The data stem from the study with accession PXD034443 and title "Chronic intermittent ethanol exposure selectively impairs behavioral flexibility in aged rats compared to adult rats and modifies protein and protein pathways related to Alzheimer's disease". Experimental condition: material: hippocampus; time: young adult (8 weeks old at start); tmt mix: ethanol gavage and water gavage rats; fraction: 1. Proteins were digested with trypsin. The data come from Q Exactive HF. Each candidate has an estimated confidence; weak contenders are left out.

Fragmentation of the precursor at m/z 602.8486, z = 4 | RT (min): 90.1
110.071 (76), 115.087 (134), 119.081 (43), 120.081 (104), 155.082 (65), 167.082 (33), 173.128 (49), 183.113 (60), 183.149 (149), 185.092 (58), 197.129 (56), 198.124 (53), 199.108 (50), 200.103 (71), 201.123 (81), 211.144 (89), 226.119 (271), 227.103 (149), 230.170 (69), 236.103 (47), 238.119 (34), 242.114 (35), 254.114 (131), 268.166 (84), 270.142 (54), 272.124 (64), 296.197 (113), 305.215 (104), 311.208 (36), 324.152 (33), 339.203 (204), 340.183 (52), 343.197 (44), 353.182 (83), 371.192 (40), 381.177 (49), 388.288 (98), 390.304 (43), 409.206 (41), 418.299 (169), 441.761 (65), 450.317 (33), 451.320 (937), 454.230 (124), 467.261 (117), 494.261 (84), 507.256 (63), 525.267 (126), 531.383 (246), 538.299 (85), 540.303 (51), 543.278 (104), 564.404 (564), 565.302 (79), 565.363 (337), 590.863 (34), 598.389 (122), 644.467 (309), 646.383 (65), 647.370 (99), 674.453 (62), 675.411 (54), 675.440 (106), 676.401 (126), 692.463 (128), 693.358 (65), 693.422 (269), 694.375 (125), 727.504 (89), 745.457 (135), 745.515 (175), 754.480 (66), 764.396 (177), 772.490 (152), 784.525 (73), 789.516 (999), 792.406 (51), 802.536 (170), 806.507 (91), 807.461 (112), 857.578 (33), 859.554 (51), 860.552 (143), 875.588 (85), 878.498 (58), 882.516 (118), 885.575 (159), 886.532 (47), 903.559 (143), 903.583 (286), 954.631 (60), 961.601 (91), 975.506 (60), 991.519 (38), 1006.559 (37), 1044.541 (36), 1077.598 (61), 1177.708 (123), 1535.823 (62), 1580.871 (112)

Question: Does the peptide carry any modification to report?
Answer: Yes. To report: a TMTpro tag on K21.

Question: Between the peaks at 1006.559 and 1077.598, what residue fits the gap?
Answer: The spacing of 71.039 matches alanine (A), whose residue mass is 71.037.

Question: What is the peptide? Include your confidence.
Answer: ISLPEPGLAQAPSSVTAPQIK[+304.2071]
Probability: 0.99

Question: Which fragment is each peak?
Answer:
- y1, 451.320
- y2, 564.404
- y3, 692.463
- y4, 789.516
- y5, 860.552
- y6, 961.601
- b2, 201.123
- b5, 540.303
- b7, 694.375
- b8, 807.461
- b9, 878.498
- b10, 1006.559
- b11, 1077.598
- y3-H2O, 674.453
- y3-NH3, 675.440
- y4-NH3, 772.490
- b2-H2O, 183.113
- b3-H2O, 296.197
- a2, 173.128
- internal PSS-H2O, 254.114
- internal PGL, 268.166
- internal PSS, 272.124
- internal PQI, 339.203
- internal PSSV, 371.192
- internal PEPG, 381.177
- internal PGLAQ, 467.261
- internal PEPGL, 494.261
- internal PGLAQA, 538.299
- internal PSSVTA, 543.278
- internal PEPGLA, 565.302
- cleaved tag, 305.215

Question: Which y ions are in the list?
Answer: y1, y2, y3, y4, y5 and y6.

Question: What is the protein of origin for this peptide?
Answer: Protein piccolo (Pclo, Q9JKS6), residues 2279 to 2299.

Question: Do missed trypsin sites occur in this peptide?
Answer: No missed cleavages.